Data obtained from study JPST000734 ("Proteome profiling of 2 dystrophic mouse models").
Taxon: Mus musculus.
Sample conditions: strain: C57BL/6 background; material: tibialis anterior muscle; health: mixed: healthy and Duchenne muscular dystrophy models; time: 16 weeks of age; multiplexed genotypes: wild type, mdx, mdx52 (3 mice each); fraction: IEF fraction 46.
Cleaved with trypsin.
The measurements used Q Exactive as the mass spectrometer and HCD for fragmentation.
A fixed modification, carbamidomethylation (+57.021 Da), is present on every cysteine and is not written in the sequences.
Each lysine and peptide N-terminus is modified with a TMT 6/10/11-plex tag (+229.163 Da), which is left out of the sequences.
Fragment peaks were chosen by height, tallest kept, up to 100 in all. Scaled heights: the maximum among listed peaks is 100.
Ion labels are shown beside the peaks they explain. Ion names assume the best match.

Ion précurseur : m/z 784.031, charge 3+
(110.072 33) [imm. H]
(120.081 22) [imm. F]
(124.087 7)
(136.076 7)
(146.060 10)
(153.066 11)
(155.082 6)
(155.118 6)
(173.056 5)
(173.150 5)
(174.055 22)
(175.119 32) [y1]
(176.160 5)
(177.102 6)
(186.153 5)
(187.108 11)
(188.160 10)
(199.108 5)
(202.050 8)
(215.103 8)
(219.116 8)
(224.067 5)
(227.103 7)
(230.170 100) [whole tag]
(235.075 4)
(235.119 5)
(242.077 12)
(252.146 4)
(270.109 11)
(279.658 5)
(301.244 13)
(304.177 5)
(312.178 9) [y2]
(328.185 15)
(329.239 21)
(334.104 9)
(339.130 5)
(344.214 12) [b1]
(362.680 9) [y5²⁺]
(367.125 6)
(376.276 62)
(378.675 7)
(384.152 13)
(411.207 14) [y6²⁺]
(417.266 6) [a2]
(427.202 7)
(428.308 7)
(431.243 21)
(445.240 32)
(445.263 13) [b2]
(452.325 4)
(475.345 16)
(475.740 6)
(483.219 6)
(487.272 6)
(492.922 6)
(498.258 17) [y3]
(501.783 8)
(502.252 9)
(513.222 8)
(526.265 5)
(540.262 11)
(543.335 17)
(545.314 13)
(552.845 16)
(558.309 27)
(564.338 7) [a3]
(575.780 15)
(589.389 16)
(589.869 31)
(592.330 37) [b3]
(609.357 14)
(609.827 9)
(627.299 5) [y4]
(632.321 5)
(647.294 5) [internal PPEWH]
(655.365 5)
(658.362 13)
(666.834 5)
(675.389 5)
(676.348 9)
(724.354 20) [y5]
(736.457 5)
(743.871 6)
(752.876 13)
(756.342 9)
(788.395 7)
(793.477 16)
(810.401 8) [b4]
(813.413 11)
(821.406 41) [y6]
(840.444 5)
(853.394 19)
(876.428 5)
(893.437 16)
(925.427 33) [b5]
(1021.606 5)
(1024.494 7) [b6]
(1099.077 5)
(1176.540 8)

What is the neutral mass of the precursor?
2349.071 Da, obtained as 3 × (m/z − 1.00728).

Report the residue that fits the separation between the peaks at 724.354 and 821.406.
The difference is 97.052, which corresponds to proline (P), residue mass 97.053.

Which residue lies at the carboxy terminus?
It is arginine (R).

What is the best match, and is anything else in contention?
{"NTFW(diox)DVDGSM(ox)VPPEWHR": "good"}